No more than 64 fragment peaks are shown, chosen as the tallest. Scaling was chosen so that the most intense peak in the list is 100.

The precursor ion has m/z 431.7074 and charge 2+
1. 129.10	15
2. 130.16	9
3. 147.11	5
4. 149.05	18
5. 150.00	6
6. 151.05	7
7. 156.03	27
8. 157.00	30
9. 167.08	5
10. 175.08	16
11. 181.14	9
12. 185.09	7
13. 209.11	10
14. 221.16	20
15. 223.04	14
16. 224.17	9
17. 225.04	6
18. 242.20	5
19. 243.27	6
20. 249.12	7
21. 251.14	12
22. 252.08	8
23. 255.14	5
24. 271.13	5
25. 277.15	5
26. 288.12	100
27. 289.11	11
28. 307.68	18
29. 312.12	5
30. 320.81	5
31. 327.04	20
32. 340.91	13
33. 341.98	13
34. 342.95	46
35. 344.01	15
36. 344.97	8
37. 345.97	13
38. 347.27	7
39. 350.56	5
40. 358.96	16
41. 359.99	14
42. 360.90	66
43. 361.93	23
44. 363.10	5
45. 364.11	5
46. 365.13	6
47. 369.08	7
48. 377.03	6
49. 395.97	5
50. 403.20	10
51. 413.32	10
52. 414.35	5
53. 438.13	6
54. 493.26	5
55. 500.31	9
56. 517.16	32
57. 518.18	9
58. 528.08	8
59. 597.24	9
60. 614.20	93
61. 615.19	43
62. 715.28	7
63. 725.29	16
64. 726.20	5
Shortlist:
#1 M[Oxidation]TPNDLR 99%
Modifications: oxidation on M1 | Elemental formula: C34H59N11O13S | Calculated monoisotopic mass: 861.4015 Da | Measured neutral mass: 861.400 Da
Marked peaks:
288.12,y2
614.20,y5
615.19,y5 isotope
517.16,y4
157.00,y1-H2O
307.68,y5^2+
175.08,y1
345.97,b3
403.20,y3
597.24,y5-NH3
518.18,y4 isotope
249.12,b2
715.28,y6
271.13,y2-NH3

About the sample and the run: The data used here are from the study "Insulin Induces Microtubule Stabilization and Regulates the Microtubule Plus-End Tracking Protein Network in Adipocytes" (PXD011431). The study covers Rattus norvegicus and Mus musculus. Low-resolution MS/MS; allow 0.5 m/z on fragment masses.